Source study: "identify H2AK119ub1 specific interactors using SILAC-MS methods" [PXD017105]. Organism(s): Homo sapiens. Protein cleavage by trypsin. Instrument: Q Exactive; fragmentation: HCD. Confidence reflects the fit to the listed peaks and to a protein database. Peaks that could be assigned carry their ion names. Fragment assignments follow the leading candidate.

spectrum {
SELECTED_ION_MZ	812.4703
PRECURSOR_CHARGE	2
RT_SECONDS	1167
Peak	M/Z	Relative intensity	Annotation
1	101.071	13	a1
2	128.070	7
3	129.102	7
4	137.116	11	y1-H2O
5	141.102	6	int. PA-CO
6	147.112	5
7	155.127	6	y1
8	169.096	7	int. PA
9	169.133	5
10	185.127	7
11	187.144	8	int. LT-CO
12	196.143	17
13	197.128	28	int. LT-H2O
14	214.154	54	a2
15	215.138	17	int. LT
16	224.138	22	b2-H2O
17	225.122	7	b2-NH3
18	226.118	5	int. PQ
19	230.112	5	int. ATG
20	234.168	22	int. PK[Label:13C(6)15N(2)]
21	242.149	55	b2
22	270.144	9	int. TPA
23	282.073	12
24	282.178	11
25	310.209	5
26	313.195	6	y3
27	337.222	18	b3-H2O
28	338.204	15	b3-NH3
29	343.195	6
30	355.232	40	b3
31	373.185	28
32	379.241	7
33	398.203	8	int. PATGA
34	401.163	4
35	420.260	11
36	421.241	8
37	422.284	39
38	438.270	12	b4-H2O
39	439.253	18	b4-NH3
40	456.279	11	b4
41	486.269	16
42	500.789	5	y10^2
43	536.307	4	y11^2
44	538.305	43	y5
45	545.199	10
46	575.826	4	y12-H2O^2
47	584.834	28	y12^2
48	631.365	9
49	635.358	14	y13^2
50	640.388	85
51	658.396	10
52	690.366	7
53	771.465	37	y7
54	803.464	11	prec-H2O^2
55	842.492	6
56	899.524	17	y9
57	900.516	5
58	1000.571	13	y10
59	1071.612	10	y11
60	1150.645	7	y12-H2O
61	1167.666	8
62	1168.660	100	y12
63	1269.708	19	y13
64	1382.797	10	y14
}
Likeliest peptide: QLLTPATGAPK[Label:13C(6)15N(2)]PQGTK[Label:13C(6)15N(2)] (99%)
Chemical formula: C59[13C]12H122N16[15N]4O22
Precursor mass error: -4.1 ppm
Bond coverage: 10 of 15
Protein's organism: Homo sapiens